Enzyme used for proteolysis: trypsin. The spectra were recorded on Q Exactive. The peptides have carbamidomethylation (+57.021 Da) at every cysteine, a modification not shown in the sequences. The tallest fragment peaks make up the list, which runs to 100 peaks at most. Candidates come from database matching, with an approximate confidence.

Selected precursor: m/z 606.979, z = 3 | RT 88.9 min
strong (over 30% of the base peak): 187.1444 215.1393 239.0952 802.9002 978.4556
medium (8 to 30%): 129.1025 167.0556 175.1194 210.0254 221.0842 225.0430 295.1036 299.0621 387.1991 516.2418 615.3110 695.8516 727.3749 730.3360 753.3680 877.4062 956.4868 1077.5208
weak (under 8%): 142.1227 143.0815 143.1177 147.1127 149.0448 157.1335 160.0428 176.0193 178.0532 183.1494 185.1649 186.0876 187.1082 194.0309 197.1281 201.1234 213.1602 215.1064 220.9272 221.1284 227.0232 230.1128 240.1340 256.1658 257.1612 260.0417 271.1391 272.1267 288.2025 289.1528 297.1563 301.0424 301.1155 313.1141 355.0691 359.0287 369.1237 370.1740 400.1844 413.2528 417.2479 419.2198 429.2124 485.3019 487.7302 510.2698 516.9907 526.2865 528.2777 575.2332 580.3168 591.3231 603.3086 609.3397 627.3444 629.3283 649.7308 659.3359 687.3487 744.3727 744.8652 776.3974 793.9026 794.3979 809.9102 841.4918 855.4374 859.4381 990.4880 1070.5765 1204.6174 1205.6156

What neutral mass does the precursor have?
By the relation M = (m/z − 1.00728) × 3, M is 1817.915 Da.

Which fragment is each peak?
175.1194	y1
185.1649	LV-28 internal
186.0876	GQ internal
187.1444	a2
197.1281	b2-18
201.1234	VT internal
213.1602	LV internal
215.1393	b2
257.1612	QK internal
272.1267	VDG internal
301.1155	DGQ internal
370.1740	y3-17
387.1991	y3
400.1844	VDGQ internal
413.2528	GQKV internal
429.2124	DGQK internal
516.2418	y4
603.3086	y10^2+
615.3110	y5
695.8516	y12^2+
730.3360	y6
753.3680	y13^2+
793.9026	y14-18^2+
794.3979	y14-18^2+ isotope
802.9002	y14^2+
859.4381	y15^2+
877.4062	y7
978.4556	y8
1077.5208	y9
1204.6174	b11
1205.6156	y10

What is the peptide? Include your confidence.
TLVDGQKVTFDVEPDR
Conf.: 0.99